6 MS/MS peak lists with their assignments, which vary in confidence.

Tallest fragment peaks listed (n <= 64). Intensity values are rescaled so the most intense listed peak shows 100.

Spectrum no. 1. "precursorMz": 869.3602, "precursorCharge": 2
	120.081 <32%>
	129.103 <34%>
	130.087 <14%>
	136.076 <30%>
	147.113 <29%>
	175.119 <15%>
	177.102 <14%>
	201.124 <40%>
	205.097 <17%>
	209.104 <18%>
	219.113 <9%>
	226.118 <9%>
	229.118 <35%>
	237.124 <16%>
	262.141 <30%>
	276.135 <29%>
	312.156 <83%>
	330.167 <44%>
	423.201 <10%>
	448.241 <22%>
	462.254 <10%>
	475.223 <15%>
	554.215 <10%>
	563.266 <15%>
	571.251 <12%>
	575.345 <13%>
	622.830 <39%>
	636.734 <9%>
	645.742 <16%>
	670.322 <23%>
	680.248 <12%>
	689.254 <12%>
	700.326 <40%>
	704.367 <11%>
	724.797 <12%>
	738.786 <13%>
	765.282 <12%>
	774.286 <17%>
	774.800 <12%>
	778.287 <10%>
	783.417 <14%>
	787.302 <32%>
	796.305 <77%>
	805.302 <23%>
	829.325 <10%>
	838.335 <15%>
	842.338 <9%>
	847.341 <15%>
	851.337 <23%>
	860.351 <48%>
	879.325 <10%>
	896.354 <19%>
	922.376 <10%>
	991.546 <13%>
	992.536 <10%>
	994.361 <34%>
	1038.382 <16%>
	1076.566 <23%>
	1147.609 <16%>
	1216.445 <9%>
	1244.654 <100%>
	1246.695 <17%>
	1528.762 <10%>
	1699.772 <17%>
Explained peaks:
* 147.113 = y1 +K
* 262.141 = y2 +D
* 448.241 = y4 +SV
* 563.266 = y5 +D
* 700.326 = y6 +H
* 1216.445 = y10
* 205.097 = b2 +GF
* 276.135 = b3 +A
* 423.201 = b4 +F
* 1038.382 = b9
* 645.742 = b11^2+ +HD
* 689.254 = b12^2+ +S
* 738.786 = b13^2+ +V
* 796.305 = b14^2+ +D
* 129.103 = y1-H2O
* 130.087 = y1-NH3
* 636.734 = b11-H2O^2+
* 680.248 = b12-H2O^2+
* 787.302 = b14-H2O^2+
* 177.102 = a2
* 860.351 = precursor-H2O^2+
* 120.081 = imm F
Match: GFAFVTFDDHDSVDK + a calcium ion in place of two protons (+37.947 Da) (site open)
Estimated probability: 90%

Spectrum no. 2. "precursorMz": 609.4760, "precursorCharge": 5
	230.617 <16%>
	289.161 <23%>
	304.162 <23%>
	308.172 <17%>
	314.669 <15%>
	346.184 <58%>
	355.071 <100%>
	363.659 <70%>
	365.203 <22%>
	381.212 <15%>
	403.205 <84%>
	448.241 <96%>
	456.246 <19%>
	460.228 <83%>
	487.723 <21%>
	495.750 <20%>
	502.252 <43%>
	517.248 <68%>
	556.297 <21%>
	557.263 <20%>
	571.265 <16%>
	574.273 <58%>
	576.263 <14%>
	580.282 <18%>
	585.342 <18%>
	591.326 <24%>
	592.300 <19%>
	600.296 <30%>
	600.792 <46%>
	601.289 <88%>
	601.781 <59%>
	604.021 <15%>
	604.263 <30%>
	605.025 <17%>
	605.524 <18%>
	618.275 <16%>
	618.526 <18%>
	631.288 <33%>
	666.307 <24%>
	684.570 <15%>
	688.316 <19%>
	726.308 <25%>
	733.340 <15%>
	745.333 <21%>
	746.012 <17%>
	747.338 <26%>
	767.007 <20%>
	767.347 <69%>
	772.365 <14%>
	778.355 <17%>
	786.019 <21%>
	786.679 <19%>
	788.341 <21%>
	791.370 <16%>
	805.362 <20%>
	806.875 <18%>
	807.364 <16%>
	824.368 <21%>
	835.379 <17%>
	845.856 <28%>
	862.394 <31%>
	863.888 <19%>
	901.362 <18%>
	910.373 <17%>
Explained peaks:
* 289.161 = y3 +GGR
* 346.184 = y4 +G
* 403.205 = y5 +G
* 460.228 = y6 +G
* 230.617 = y6^2+
* 517.248 = y7 +G
* 574.273 = y8 +G
* 631.288 = y9 +G
* 688.316 = y10 +G
* 745.333 = y11 +G
* 767.347 = y28^3+
* 365.203 = b3 +RAH
* 767.007 = b23^3+
* 786.019 = b24^3+ +G
* 824.368 = y22-H2O^2+
* 448.241 = b4-H3PO4
* 726.308 = b6-H2O
* 363.659 = b6-H2O^2+
* 807.364 = b14-H2O^2+
Match: RAHT(ph)PTPGIYM(ox)GRPTHSGGGGGGGGGGGGGGGGR
Estimated probability: 85%
Chemical formula: C119H188N47O44PS

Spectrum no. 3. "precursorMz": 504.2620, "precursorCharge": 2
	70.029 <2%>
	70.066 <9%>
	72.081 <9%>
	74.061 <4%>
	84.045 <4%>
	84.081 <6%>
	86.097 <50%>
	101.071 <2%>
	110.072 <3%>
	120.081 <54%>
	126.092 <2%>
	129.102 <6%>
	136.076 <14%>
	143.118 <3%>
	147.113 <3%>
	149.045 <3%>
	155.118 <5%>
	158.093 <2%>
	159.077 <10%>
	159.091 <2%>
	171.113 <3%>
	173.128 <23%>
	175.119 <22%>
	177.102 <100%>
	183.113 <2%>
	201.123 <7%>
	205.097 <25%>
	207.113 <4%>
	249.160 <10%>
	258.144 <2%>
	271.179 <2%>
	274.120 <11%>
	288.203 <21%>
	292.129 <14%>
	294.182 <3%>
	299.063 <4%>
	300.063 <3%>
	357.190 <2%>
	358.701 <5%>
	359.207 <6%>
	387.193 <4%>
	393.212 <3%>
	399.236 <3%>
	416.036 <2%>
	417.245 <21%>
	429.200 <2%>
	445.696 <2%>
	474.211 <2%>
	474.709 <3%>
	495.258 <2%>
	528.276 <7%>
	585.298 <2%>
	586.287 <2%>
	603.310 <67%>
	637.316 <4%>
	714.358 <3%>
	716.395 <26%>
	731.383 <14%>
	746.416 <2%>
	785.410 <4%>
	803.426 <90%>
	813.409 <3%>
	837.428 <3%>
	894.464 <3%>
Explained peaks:
* 175.119 = y1 +R
* 288.203 = y2 +L
* 417.245 = y3 +E
* 603.310 = y4 +E(cam)
* 716.395 = y5 +L
* 358.701 = y5^2+
* 803.426 = y6 +S
* 205.097 = b2 +GF
* 292.129 = b3 +S
* 158.093 = y1-NH3
* 271.179 = y2-NH3
* 399.236 = y3-H2O
* 585.298 = y4-H2O
* 586.287 = y4-NH3
* 785.410 = y6-H2O
* 393.212 = y6-H2O^2+
* 274.120 = b3-H2O
* 177.102 = a2
* 495.258 = precursor-H2O^2+
* 173.128 = int(SL-CO)
* 183.113 = int(SL-H2O)
* 201.123 = int(SL)
* 429.200 = int(LE(cam)E)
* 84.045 = imm E-H2O
* 86.097 = imm L/I
* 120.081 = imm F
Match: GFSLE(cam)ELR
Estimated probability: 75%

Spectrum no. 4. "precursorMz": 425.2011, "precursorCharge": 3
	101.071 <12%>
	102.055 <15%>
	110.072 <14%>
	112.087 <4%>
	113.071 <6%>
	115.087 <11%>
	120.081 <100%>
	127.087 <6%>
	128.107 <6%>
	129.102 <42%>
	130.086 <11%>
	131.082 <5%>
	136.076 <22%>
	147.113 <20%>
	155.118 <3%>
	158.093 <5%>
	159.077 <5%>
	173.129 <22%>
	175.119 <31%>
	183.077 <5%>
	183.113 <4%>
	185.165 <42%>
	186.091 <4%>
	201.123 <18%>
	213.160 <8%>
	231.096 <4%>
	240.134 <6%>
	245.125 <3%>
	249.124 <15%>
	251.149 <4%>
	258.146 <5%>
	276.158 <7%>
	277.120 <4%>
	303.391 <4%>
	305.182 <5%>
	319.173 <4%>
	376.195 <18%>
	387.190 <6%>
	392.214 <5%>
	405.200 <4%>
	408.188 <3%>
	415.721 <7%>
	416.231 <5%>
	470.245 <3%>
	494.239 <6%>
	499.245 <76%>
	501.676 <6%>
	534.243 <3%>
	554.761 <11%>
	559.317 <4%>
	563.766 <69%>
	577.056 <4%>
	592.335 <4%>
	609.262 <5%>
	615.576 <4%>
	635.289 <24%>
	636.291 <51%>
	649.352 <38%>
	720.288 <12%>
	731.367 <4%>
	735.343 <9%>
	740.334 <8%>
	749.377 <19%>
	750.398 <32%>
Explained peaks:
* 175.119 = y1 +R
* 319.173 = y3 +GS
* 376.195 = y4 +G
* 740.334 = y8
* 499.245 = y10^2+ +SR(me)
* 563.766 = y11^2+ +E
* 277.120 = b2 +FE
* 735.343 = b7
* 158.093 = y1-NH3
* 245.125 = y2-NH3
* 635.289 = y7-H2O
* 554.761 = y11-H2O^2+
* 249.124 = a2
* 102.055 = imm E
* 112.087 = imm R-NH3
* 120.081 = imm F
* 136.076 = imm Y
Match: FESR(me)SGGYGGSR
Estimated probability: 85%
Chemical formula: C53H80N18O19

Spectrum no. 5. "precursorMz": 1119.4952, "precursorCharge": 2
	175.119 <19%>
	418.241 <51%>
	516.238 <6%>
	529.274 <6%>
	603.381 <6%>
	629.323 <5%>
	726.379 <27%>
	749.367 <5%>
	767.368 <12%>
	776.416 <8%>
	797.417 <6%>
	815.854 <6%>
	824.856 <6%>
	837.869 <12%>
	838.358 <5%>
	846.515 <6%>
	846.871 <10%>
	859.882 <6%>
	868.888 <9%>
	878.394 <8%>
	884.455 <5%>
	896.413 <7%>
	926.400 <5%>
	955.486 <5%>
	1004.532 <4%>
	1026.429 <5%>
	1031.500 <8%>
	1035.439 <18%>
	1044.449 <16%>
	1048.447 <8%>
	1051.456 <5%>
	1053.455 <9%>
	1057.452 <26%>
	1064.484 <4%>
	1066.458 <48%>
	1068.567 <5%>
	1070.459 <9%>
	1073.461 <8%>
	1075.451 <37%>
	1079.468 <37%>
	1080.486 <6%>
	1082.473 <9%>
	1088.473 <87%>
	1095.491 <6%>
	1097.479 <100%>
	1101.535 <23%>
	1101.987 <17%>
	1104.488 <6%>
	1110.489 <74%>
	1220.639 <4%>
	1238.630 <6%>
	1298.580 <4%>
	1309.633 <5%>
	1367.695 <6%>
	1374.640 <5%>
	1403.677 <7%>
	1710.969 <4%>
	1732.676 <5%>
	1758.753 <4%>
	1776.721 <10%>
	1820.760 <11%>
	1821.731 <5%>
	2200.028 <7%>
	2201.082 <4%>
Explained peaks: no ion series assigned
Match: no peptide assigned

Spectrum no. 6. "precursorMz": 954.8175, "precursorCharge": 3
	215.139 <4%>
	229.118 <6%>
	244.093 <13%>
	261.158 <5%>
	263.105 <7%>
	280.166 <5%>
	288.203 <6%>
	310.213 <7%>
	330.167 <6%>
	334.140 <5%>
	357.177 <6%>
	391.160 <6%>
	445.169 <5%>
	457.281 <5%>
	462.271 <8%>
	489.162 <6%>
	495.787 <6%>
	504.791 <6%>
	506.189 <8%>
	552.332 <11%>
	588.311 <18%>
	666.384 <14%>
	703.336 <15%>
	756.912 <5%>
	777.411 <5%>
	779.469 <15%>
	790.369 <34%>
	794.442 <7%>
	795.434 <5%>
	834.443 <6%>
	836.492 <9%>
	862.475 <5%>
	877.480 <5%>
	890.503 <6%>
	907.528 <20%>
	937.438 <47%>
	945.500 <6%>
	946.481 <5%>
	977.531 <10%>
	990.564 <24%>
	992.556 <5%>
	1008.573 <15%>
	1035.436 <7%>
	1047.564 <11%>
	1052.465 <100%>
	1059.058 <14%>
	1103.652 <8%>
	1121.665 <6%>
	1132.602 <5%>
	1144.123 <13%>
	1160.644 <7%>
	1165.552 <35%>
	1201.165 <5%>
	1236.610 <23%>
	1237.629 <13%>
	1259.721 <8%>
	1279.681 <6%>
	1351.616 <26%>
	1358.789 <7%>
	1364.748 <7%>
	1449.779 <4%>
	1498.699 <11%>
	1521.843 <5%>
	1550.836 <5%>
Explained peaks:
* 288.203 = y2 +IR
* 588.311 = y4 +NE(cam)
* 703.336 = y5 +D
* 790.369 = y6 +S
* 937.438 = y7 +F
* 1052.465 = y8 +D
* 1165.552 = y9 +I
* 1351.616 = y11 +DA
* 1498.699 = y12 +F
* 310.213 = b3 +IPV
* 666.384 = b6 +IEN
* 779.469 = b7 +L
* 836.492 = b8 +G
* 907.528 = b9 +A
* 1008.573 = b10 +T
* 1121.665 = b11 +L
* 1364.748 = b13 +DQ
* 1035.436 = y8-NH3
* 890.503 = b9-NH3
* 990.564 = b10-H2O
* 1103.652 = b11-H2O
* 215.139 = int(TL)
* 229.118 = int(LD)
* 244.093 = int(EN)
* 263.105 = int(FD)
* 330.167 = int(TLD)
* 334.140 = int(FDA)
* 357.177 = int(IEN)
* 391.160 = int(DQF)
* 506.189 = int(DQFD)
Match: IPVIENLGATLDQFDAIDFSDNE(cam)IR
Estimated probability: 70%

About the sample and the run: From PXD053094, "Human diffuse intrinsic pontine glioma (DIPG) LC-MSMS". The sample was prepared from Homo sapiens. The sample: material: anti-Flag immunoprecipitate from whole-cell lysate; extract: Flag affinity pull-down, SDS-PAGE gel bands. Proteins were cut into peptides with trypsin. Instrument used: Q Exactive HF. Fragmentation used: HCD.